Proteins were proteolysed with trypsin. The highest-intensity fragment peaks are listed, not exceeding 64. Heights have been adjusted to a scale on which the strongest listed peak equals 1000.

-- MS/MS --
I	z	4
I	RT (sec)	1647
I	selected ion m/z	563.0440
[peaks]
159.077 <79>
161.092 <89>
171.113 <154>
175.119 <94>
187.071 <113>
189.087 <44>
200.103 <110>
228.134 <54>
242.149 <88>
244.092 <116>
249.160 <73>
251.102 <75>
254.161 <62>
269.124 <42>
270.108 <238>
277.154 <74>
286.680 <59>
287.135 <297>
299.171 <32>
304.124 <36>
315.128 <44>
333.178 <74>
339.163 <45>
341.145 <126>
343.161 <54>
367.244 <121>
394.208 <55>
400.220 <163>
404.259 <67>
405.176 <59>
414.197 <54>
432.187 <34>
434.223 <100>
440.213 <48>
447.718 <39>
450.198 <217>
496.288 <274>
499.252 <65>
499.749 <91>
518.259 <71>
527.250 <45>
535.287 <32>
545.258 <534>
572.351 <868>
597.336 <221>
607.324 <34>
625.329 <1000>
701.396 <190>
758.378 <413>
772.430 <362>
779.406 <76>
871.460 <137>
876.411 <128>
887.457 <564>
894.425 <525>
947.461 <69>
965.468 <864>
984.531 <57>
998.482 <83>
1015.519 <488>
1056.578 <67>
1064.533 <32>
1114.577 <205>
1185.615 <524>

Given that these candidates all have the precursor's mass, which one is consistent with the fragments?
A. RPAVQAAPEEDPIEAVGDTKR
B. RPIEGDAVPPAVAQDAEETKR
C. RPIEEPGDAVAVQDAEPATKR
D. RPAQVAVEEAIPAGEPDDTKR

The answer is C, RPIEEPGDAVAVQDAEPATKR. Looking at matched b and y ions, we get 3 for A, 6 for B, 19 for C and 3 for D.

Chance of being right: 0.99
Assigned peaks:
175.119	y(1)
404.259	y(3)
572.351	y(5)
286.680	y(5)^2
701.396	y(6)
772.430	y(7)
887.457	y(8)
1015.519	y(9)
1114.577	y(10)
1185.615	y(11)
254.161	b(2)
367.244	b(3)
496.288	b(4)
625.329	b(5)
779.406	b(7)
894.425	b(8)
447.718	b(8)^2
965.468	b(9)
1064.533	b(10)
998.482	y(9)-NH3
499.252	y(9)-H2O^2
499.749	y(9)-NH3^2
607.324	b(5)-H2O
876.411	b(8)-H2O
947.461	b(9)-H2O
597.336	a(5)
159.077	int(DA-CO)
171.113	int(AV)
187.071	int(DA)
228.134	int(VQ)
242.149	int(AVA)
244.092	int(QD)
270.108	int(PGD)
299.171	int(AVQ)
315.128	int(QDA)
341.145	int(PGDA)
343.161	int(VQD)
414.197	int(AVQD)
440.213	int(PGDAV)